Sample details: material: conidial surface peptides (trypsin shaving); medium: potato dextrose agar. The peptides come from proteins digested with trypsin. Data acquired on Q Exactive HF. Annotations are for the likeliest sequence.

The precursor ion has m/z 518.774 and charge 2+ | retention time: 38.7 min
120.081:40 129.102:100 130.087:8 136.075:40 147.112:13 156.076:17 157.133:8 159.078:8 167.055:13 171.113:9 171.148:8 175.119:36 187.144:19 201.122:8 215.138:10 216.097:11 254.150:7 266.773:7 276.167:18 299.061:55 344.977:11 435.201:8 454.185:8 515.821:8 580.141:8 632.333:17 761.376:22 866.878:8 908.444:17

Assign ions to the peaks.
120.081 is imm(F), 175.119 is y1, 276.167 is b2, 632.333 is b5, 761.376 is b6, 908.444 is y7

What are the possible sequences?
1) KFEINETR - secure, 99%

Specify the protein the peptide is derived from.
Nucleolar protein 58 (nop58, Q4WYK9, Aspergillus fumigatus), residues 431 to 438; it is shared, with other genes numbering 3.

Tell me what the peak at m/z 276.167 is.
At m/z 276.167: b2, corresponding to the first 2 residues (KF), charge 1+.